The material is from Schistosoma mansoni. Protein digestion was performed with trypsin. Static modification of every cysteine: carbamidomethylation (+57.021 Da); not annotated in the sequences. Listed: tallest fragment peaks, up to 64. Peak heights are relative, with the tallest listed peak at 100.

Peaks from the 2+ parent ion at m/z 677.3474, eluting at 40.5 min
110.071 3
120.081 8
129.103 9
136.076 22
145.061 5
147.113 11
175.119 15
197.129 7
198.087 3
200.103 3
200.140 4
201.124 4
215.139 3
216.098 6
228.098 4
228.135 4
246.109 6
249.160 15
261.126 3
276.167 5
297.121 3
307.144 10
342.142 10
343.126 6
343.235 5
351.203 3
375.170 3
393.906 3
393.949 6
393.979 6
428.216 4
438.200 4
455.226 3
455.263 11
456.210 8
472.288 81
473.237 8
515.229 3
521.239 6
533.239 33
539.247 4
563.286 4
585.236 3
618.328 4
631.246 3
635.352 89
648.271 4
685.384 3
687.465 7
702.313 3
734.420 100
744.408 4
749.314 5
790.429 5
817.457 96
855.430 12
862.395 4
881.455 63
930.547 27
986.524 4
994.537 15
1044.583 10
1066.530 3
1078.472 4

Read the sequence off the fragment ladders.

Precursor record: m/z 677.3474 | charge 2+ | neutral mass 1352.680 Da.

The y series goes from the C-terminus, and its starting value is water plus a proton (19.018):
y1 175.119: +156.101 = R
y2 276.167: +101.048 = T
y4 472.288: +196.121 = perhaps P + V (order unknown)
y5 635.352: +163.064 = Y
y6 734.420: +99.068 = V
y7 881.455: +147.035 = M(+15.99)
y8 994.537: +113.082 = L/I
From the final y ion to the whole peptide (MH+): 359.15 = an open gap

b series, read from the N-terminus, starting from a proton (1.007):
b2 145.061: +144.054 = perhaps G + S (order unknown)
b3 246.109: +101.048 = T
b5 473.237: +227.128 = perhaps A + R, or L/I + N, or Q + V (order unknown)

b 246.109 plus y 994.537 differs from the neutral mass plus two protons by 114.05 = N

The steps fix {144.054}TNLM(ox)VY{196.121}TR, where a mass stands for residues that they leave open. Each L may be isoleucine.

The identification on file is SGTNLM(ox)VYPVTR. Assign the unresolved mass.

- SG: calculated 144.053, observed 144.054
- PV: calculated 196.121, observed 196.121
Whole peptide: calculated 1352.676 Da, measured 1352.680.

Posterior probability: 99%
What each peak is: y1 (175.119); y2 (276.167); y4 (472.288); y5 (635.352); y6 (734.420); y7 (881.455); y8 (994.537); b2 (145.061); b3 (246.109); b5 (473.237); y4-NH3 (455.263); y5-NH3 (618.328); y7-CH4SO (817.457); y8-CH4SO (930.547); y9-CH4SO (1044.583); b3-H2O (228.098); b4-H2O (342.142); b4-NH3 (343.126); b5-H2O (455.226); b5-NH3 (456.210); b7-NH3 (702.313); internal-PV (197.129); internal-TN-H2O (198.087); internal-NL-CO (200.140); internal-VT (201.124); internal-TN (216.098); internal-NL (228.135); internal-LM(ox) (261.126); internal-NLM(ox) (375.170); Imm-Y (136.076)